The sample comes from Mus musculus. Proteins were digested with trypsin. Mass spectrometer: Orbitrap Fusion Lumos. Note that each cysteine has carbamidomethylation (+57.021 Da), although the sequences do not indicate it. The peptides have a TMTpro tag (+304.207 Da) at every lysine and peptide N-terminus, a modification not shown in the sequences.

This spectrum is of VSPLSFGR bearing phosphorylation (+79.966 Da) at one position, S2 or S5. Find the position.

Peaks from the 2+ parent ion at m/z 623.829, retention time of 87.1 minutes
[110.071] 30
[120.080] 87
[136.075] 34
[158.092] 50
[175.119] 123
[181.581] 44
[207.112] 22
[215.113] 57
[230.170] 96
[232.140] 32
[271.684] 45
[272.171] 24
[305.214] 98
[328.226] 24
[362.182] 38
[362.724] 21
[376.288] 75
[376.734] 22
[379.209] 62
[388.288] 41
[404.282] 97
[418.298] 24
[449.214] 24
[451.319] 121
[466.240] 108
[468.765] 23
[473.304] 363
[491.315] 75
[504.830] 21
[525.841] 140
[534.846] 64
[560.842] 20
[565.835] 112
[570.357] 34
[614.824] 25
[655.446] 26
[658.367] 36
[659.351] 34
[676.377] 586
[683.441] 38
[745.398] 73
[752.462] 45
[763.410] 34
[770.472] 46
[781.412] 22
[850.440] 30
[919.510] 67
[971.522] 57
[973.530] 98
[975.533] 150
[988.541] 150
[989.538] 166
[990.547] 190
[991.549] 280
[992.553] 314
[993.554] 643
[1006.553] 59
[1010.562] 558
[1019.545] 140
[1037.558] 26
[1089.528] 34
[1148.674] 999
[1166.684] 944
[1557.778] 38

The modified site is S2, giving VS(ph)PLSFGR. y4 at 466.240, y6 at 676.377 and b4 at 781.412 can be explained by S2 but not by S5.

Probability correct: 99%
Matched peaks: 175.119: y1, 232.140: y2, 379.209: y3, 466.240: y4, 676.377: y6, 404.282: b1, 781.412: b4, 158.092: y1-NH3, 215.113: y2-NH3, 362.182: y3-NH3, 449.214: y4-NH3, 658.367: y6-H2O, 659.351: y6-NH3, 745.398: y7-H3PO4, 473.304: b2-H3PO4, 570.357: b3-H3PO4, 683.441: b4-H3PO4, 763.410: b4-H2O, 770.472: b5-H3PO4, 850.440: b5-H2O, 376.288: a1, 614.824: precursor-H2O²⁺, 120.080: immonium F, 305.214: tag ion